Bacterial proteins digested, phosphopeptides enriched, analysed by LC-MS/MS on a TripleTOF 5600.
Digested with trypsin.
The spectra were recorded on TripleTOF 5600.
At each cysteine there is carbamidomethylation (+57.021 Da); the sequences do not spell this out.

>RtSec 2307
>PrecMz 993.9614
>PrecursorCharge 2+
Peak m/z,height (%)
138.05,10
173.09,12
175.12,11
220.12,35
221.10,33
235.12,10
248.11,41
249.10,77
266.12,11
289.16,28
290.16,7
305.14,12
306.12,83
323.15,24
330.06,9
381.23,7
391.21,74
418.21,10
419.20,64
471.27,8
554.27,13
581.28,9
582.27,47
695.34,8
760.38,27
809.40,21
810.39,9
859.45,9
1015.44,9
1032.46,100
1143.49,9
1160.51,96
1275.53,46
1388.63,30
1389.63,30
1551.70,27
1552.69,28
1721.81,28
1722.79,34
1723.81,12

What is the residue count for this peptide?
Residues: 18.

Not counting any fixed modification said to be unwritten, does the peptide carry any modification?
No modifications to list.

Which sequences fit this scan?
{"QHGLYIDGAPCAAQSENR": "confident, 99%"}

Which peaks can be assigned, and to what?
y1+ = 175.12, b2-H2O+ = 248.11, b2-NH3+ = 249.10, b2+ = 266.12, y2+ = 289.16, b3-H2O+ = 305.14, b3-NH3+ = 306.12, b3+ = 323.15, b4-H2O+ = 418.21, b4-NH3+ = 419.20, b5-H2O+ = 581.28, b5-NH3+ = 582.27, b6-NH3+ = 695.34, b7-H2O+ = 809.40, b7-NH3+ = 810.39, y9-NH3+ = 1015.44, y9+ = 1032.46, y11-NH3+ = 1143.49, y11+ = 1160.51, y12+ = 1275.53, y13+ = 1388.63, y13+ M+1 = 1389.63, y14+ = 1551.70, b15-NH3+ = 1552.69, y16+ = 1721.81